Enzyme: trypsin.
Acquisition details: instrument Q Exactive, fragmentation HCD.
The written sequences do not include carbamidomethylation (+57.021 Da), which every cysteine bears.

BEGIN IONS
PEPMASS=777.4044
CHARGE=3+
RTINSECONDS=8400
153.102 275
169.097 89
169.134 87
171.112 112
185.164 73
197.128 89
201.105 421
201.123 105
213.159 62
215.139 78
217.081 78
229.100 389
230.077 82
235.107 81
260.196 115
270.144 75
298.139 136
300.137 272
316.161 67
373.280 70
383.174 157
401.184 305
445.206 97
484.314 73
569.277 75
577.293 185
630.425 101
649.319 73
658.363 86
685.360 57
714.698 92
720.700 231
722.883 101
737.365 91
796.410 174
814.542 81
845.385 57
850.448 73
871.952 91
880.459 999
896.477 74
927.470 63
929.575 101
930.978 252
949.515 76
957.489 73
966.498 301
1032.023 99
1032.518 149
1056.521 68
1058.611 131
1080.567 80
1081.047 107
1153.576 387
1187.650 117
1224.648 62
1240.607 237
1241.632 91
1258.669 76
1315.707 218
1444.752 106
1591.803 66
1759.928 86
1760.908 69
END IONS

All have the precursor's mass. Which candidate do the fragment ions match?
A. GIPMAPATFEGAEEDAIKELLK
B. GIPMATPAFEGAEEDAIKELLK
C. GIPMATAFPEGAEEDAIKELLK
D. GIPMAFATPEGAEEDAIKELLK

It is B, GIPMATPAFEGAEEDAIKELLK.

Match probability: 0.99
Fragment assignments:
- 880.46: y16++
- 201.11: int. PM-CO
- 229.10: int. PM
- 401.18: int. PMAT
- 966.50: y18++
- 153.10: b2-H2O
- 300.14: int. PMA
- 930.98: y17++
- 720.70: y20+++
- 1315.71: y12
- 796.41: y14++
- 1032.52: y19++ 13C
- 1058.61: y9
- 1187.65: y10
- 260.20: y2
- 171.11: b2
- 1444.75: y13
- 630.43: y5
- 722.88: y13++
- 929.58: y8
- 1032.02: y19++
- 445.21: int. PAFE
- 871.95: y16-NH3++
- 169.10: int. PA
- 658.36: y12++
- 1759.93: y16
- 814.54: y7
- 1080.57: y20++
- 1258.67: y11
- 569.28: int. PMATPA
- 270.14: int. ATP
- 484.31: y4-H2O
- 957.49: y18-H2O++
- 373.28: y3
- 1591.80: y14